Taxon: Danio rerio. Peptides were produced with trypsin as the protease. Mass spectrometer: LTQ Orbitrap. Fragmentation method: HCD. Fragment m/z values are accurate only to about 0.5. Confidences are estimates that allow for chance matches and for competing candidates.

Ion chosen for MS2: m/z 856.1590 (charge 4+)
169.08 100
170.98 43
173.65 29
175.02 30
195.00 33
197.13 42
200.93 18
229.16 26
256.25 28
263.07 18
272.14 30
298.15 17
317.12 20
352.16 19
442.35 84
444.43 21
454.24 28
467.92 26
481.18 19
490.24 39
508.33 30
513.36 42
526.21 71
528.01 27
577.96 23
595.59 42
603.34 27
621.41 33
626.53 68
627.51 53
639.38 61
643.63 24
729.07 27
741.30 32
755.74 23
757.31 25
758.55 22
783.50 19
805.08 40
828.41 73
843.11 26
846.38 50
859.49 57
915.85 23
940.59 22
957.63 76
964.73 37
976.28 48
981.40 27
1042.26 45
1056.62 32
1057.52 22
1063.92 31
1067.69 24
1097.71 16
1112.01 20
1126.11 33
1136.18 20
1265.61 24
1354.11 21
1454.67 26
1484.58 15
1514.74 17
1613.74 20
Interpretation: (+42.01)-SGTHTLPVEQGDMQGHFSMSVPVESDIAPVAR
Match probability: 0.75
Assignments:
ion	m/z
b2-H2O	169.08
y4	442.35
y9	957.63
y8	828.41
b5	526.21
y6	626.53
b6	639.38
b16++	859.49
b18++	976.28
b19++	1042.26
y5	513.36
b9 or b27-H2O+++	964.73
b6-H2O	621.41
b21-H2O++	1126.11
y10	1056.62
y7	741.30
y1	175.02
b5-H2O	508.33
y2-NH3	229.16
b21+++	757.31
y9-NH3	940.59
y10 iso1	1057.52